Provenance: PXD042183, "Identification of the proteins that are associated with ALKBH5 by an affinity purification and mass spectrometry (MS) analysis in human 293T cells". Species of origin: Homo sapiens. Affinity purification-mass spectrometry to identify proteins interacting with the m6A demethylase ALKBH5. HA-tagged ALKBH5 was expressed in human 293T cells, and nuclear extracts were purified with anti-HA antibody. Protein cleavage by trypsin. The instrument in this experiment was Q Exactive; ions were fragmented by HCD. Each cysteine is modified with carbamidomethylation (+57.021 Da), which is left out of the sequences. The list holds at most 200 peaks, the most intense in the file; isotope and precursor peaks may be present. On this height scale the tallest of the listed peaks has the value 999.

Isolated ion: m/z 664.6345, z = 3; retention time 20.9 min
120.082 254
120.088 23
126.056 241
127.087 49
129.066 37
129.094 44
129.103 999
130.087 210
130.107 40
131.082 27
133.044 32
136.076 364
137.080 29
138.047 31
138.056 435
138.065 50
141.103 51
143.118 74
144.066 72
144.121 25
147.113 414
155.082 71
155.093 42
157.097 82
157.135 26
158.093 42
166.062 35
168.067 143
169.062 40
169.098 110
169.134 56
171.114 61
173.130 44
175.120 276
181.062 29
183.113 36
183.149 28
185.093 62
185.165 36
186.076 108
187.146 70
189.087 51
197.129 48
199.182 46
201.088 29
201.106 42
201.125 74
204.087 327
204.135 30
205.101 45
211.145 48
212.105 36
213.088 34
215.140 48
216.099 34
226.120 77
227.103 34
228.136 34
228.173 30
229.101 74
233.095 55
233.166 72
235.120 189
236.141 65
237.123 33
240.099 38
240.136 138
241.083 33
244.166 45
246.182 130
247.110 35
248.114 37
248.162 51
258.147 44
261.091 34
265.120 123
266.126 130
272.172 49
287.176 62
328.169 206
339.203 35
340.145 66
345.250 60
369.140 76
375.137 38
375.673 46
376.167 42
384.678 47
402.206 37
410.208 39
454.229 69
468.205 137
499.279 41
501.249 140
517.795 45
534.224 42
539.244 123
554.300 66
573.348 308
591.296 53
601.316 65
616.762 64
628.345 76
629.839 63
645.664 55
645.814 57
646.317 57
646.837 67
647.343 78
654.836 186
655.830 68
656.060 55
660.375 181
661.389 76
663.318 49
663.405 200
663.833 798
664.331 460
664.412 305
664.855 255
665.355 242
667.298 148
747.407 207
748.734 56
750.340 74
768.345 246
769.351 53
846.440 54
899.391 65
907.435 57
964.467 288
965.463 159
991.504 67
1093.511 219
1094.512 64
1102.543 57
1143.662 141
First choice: AMHQAQTMEGCSSPMVVK (confidence 0.99)
Modifications: only the fixed ones | Error: +4.2 ppm | Bond coverage: 14 of 17 | Source protein: CUGBP Elav-like family member 1 (CELF1, Q92879) | Position in protein: 167-184 | Organism: Homo sapiens | Order not shown by the fragments: A1-H3, P14-M15
What each peak is:
- y1-H2O+, 129.103
- y1-NH3+, 130.087
- y1-H2O+ iso1, 130.107
- immonium C(cam), 133.044
- y1+, 147.113
- y3++, 173.130
- y2-H2O+, 228.173
- y2+, 246.182
- y5++, 287.176
- internal PMV, 328.169
- b3+, 340.145
- y3+, 345.250
- b7-H2O++, 375.673
- b7-NH3++, 376.167
- b7++, 384.678
- y8++, 454.229
- b4+, 468.205
- b10-H2O++, 534.224
- b5+, 539.244
- y5+, 573.348
- y6+, 660.375
- b6+, 667.298
- y7+, 747.407
- b7-H2O+, 750.340
- b7+, 768.345
- b7+ iso1, 769.351
- b8+, 899.391
- y8+, 907.435
- y9+, 964.467
- y9+ iso1, 965.463
- y10+, 1093.511
- y10+ iso1, 1094.512